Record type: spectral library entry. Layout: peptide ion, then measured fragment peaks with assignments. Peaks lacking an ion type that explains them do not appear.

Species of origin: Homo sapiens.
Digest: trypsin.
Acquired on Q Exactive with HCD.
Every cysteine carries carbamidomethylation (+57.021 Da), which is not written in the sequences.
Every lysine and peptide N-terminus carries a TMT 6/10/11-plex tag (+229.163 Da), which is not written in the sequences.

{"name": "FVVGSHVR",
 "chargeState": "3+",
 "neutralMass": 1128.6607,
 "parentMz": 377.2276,
 "peak_list": [[120.081,11,"Imm-F"],[158.092,6,"y1-NH3"],[175.119,43,"y1"],[197.103,3,"int(SH-CO)"],[206.127,26,"y3++"],[207.087,2,"int(SH-H2O)"],[209.139,7,"int(HV-CO)"],[225.098,14,"int(SH)"],[230.170,63,"intact tag"],[237.134,6,"int(HV)"],[240.637,2,"y4-H2O++"],[249.642,5,"y4++"],[257.160,6,"y2-NH3"],[264.109,8,"int(GSH-H2O)"],[274.187,31,"y2"],[278.153,2,"y5++"],[282.119,24,"int(GSH)"],[324.167,4,"int(SHV)"],[349.243,35,"a1"],[381.188,11,"int(VGSH)"],[394.219,9,"y3-NH3"],[411.246,19,"y3"],[448.312,31,"a2"],[476.307,100,"b2"],[480.266,2,"y4-H2O"],[498.278,16,"y4"],[537.289,9,"y5-H2O"],[538.269,7,"y5-NH3"],[555.299,69,"y5"],[575.375,8,"b3"],[632.397,12,"b4"],[654.368,12,"y6"],[691.434,4,"a5"],[701.417,1,"b5-H2O"],[719.430,2,"b5"],[753.433,3,"y7"]]}
P(correct): 99%

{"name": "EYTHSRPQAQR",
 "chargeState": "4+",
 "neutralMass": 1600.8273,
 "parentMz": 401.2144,
 "peak_list": [[136.076,48,"Imm-Y"],[158.093,6,"y1-NH3"],[175.119,47,"y1"],[225.098,3,"int(HS)"],[226.119,3,"int(PQ)"],[230.170,44,"intact tag"],[239.114,3,"int(TH)"],[244.140,7,"int(SR)"],[286.151,6,"y2-NH3"],[300.167,14,"y5++"],[303.177,10,"y2"],[327.177,12,"y8+++"],[331.218,36,"a1"],[359.213,100,"b1"],[369.704,2,"y6-NH3++"],[374.215,16,"y3"],[378.217,7,"y6++"],[421.733,89,"y7++"],[469.253,3,"int(SRPQ)"],[481.257,11,"y8-H2O++"],[481.751,8,"y8-NH3++"],[485.248,13,"y4-NH3"],[490.263,53,"y8++"],[493.748,9,"b6-NH3++"],[494.282,16,"a2"],[522.276,57,"b2"],[540.786,14,"y9++"],[582.303,3,"y5-NH3"],[595.329,9,"a3"],[599.327,50,"y5"],[605.314,11,"b3-H2O"],[614.817,4,"b8++"],[622.318,10,"y10++"],[623.324,21,"b3"],[825.433,10,"y7-NH3"]]}
P(correct): 99%

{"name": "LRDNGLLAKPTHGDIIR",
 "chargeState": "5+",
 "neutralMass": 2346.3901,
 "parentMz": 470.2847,
 "peak_list": [[158.092,8,"y1-NH3"],[171.113,8,"int(GL)"],[175.119,34,"y1"],[230.170,76,"intact tag"],[271.176,9,"y2-NH3"],[286.140,9,"int(GDI)"],[288.203,9,"y2"],[307.695,16,"b3++"],[310.114,3,"int(HGD)"],[355.701,18,"y6++"],[364.716,3,"b4++"],[393.226,10,"b5++"],[401.287,39,"y3"],[429.302,9,"int(AK)"],[449.768,22,"b6++"],[480.641,100,"b9+++"],[506.311,35,"b7++"],[508.215,3,"int(PTHGD)"],[512.994,9,"b10+++"],[516.314,13,"y4"],[541.830,22,"b8++"],[542.387,7,"int(LAK)"],[546.675,28,"b11+++"],[573.335,83,"y5"],[633.380,6,"y9++"],[649.707,3,"b14+++"],[710.395,16,"y6"],[720.461,10,"b9++"],[768.422,13,"b5-NH3"],[811.442,6,"y7"],[898.528,3,"b6"],[908.489,8,"y8"]]}
P(correct): 99%

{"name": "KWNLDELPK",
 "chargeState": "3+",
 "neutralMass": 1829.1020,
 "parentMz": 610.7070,
 "peak_list": [[159.092,6,"Imm-W"],[230.170,79,"intact tag"],[237.167,10,"y2++"],[294.218,10,"b1++"],[376.276,47,"y1"],[387.258,5,"b2++"],[444.278,28,"b3++"],[473.329,100,"y2"],[500.821,9,"b4++"],[558.334,80,"b5++"],[586.413,12,"y3"],[587.428,10,"b1"],[605.034,7,"prec-NH3+++"],[622.855,46,"b6++"],[679.396,6,"b7++"],[679.895,7,"b7++ isotope"],[697.446,5,"y4-H2O"],[715.455,18,"y4"],[830.484,7,"y5"],[887.550,5,"b3"],[1115.663,11,"b5"],[1243.691,6,"y8"],[1244.705,13,"b6"],[1357.788,6,"b7"]]}
P(correct): 99%

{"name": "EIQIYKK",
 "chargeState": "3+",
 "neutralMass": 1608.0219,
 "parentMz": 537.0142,
 "peak_list": [[136.076,11,"Imm-Y"],[230.170,100,"intact tag"],[331.218,21,"a1"],[359.213,41,"b1"],[376.275,50,"y1"],[444.301,8,"a2"],[448.802,8,"y3++"],[472.297,21,"b2"],[505.344,8,"y4++"],[560.860,6,"y5-NH3++"],[569.372,11,"y5++"],[600.355,29,"b3"],[617.382,6,"b6++"],[625.915,16,"y6++"],[713.440,17,"b4"],[733.533,6,"y2"],[876.503,5,"b5"],[896.599,12,"y3"]]}
P(correct): 99%

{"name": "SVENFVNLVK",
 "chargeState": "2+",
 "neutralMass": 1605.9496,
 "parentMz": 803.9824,
 "peak_list": [[120.081,10,"Imm-F"],[230.170,100,"intact tag"],[289.208,11,"a1"],[317.202,31,"b1"],[376.276,55,"y1"],[388.276,13,"a2"],[416.271,21,"b2"],[475.344,23,"y2"],[517.318,8,"a3"],[545.314,29,"b3"],[588.428,15,"y3"],[659.356,35,"b4"],[702.472,24,"y4"],[778.430,24,"a5"],[794.975,5,"prec-H2O++"],[795.470,17,"prec-NH3++"],[801.539,13,"y5"],[806.424,39,"b5"],[877.499,5,"a6"],[905.494,20,"b6"],[948.610,9,"y6"],[1019.537,32,"b7"],[1062.653,10,"y7"],[1132.620,20,"b8"],[1191.688,11,"y8"],[1231.693,13,"b9"]]}
P(correct): 99%